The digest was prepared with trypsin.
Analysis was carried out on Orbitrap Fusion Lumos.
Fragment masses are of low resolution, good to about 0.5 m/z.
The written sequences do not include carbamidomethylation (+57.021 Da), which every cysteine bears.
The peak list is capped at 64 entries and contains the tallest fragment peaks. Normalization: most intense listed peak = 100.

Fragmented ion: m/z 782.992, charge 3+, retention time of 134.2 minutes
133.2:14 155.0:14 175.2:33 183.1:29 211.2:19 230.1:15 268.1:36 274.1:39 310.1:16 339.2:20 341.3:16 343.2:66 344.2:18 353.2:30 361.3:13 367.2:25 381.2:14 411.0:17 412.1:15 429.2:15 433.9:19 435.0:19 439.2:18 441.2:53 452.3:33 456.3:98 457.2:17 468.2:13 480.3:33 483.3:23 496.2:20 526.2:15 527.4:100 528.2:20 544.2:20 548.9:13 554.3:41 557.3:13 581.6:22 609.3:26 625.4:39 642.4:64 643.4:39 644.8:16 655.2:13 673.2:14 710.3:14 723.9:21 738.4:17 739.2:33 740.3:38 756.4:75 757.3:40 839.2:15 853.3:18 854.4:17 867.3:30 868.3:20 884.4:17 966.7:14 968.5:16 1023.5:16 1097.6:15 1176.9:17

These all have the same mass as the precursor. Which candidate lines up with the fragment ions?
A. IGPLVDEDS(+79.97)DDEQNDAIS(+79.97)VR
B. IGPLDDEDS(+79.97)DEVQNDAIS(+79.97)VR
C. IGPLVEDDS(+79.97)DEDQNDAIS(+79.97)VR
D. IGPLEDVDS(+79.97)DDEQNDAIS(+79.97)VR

C.

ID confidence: 99%
Interpreted peaks: 527.4 y5-H3PO4; 456.3 y4-H3PO4; 756.4 y7-H3PO4; 343.2 y3-H3PO4; 642.4 y6-H3PO4; 441.2 y3; 554.3 y4; 757.3 y7-H3PO4 isotope; 274.1 y2; 625.4 y5; 740.3 y6; 268.1 b3; 452.3 a5; 175.2 y1; 480.3 b5; 353.2 a4; 609.3 b6; 528.2 y5-H3PO4 isotope; 457.2 y4-H3PO4 isotope; 738.4 b13-H2O++; 884.4 y8-H3PO4; 854.4 y7; 1023.5 b10-H3PO4; 1097.6 y9; 381.2 b4